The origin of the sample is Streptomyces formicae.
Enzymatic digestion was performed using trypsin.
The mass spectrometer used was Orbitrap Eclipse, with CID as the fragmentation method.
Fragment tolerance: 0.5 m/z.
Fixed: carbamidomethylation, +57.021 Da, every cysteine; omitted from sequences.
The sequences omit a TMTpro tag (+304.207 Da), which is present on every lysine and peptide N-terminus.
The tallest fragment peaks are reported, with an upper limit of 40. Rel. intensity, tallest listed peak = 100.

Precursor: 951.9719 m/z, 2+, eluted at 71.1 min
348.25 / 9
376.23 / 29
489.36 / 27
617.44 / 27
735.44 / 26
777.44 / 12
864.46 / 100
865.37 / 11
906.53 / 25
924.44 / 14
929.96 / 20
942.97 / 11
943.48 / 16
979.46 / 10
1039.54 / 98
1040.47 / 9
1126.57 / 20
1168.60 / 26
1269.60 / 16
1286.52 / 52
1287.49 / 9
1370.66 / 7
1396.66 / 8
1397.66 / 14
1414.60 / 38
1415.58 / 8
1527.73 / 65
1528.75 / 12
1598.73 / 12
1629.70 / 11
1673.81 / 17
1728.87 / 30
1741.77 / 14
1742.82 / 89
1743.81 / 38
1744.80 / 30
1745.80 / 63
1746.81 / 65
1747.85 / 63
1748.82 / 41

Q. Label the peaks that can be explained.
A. 735.44 = y6, 864.46 = y7 +E, 979.46 = y8 +D, 1126.57 = y9 +F, 1286.52 = y10 +C, 1414.60 = y11 +Q, 1527.73 = y12 +L, 376.23 = b1 +A, 489.36 = b2 +L, 617.44 = b3 +Q, 777.44 = b4 +C, 924.44 = b5 +F, 1039.54 = b6 +D, 1168.60 = b7 +E, 1269.60 = b8 +T, 1370.66 = b9 +T, 1629.70 = b11 +CV, 1728.87 = b12 +V, 1396.66 = y11-H2O, 1397.66 = y11-NH3, 906.53 = b5-H2O, 348.25 = a1, 942.97 = prec-H2O(2+), 865.37 = y7 iso1, 1040.47 = b6 iso1, 1287.49 = y10 iso1, 1415.58 = y11 iso1, 1528.75 = y12 iso1

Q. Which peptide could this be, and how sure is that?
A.
* ALQCFDETTCVVR [0.99]

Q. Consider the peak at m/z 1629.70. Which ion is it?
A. Assignment for m/z 1629.70: b11, i.e. the first 11 residues (ALQCFDETTCV), charge 1+.